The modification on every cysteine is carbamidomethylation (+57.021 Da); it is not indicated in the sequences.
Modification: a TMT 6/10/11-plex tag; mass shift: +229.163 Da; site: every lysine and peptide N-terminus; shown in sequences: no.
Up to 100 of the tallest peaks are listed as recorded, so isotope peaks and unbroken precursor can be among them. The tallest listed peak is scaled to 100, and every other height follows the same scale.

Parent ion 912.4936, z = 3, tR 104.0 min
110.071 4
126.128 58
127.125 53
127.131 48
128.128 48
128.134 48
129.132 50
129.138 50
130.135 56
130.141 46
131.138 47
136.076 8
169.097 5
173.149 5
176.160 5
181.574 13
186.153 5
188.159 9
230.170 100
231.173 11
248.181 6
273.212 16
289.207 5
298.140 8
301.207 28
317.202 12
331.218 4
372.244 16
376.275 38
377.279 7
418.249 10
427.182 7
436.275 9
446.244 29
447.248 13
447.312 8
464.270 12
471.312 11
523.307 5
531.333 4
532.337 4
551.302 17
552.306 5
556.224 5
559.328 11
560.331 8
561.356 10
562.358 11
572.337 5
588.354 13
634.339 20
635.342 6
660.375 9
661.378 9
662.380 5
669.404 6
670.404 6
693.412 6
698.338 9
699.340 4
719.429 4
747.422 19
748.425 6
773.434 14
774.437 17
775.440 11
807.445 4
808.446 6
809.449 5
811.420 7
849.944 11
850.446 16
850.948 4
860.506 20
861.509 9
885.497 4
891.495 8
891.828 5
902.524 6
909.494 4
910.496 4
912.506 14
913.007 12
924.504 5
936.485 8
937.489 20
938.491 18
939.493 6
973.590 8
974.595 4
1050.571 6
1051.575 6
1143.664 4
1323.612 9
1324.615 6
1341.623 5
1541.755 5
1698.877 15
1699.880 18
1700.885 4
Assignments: tag reporter = 126.128; tag reporter = 127.125; tag reporter = 127.131; tag reporter = 128.128; tag reporter = 128.134; tag reporter = 129.132; tag reporter = 129.138; tag reporter = 130.135; tag reporter = 130.141; tag reporter = 131.138; Imm-Y = 136.076; whole tag = 230.170; whole tag 13C = 231.173; a1 = 273.212; internal PAE = 298.140; b1 = 301.207; y1 = 376.275; y1 13C = 377.279; internal PAEE = 427.182; a2 = 436.275; b2 = 464.270; a3 = 523.307; b3 = 551.302; b3 13C = 552.306; internal PAEEE = 556.224; y9++ = 572.337; y3 = 588.354; b4-CH4SO = 634.339; b4-CH4SO 13C = 635.342; b4 = 698.338; b4 13C = 699.340; b5-CH4SO = 747.422; b5-CH4SO 13C = 748.425; b5 = 811.420; y14++ = 849.944; y14++ 13C = 850.446; y14++ 13C2 = 850.948; b6-CH4SO = 860.506; b6-CH4SO 13C = 861.509; y6-NH3 = 885.497; y6 = 902.524; b6 = 924.504; b7-CH4SO = 973.590; b7-CH4SO 13C = 974.595; y9 = 1143.664; y14 = 1698.877; y14 13C = 1699.880; y14 13C2 = 1700.885
Shortlist:
- AYSM[+15.9949]ILLPAEEEAAVGTRPDK (99%)
PTMs: oxidation on M4 | Calculated mass: 2734.4617 Da | Error: -1.0 ppm | Share of listed intensity explained: 69% | Cleavages seen: 11 of 20 | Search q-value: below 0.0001 | From protein: Capping protein, Arp2/3 and myosin-I linker protein 2 (Carmil2, Q3V3V9) | Species: Mus musculus

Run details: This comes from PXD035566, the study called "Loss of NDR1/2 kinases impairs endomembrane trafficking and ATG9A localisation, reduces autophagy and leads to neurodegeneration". Origin (species): Mus musculus. The proteins were cleaved with trypsin. Tandem mass spectra were obtained on Orbitrap Eclipse by means of HCD fragmentation.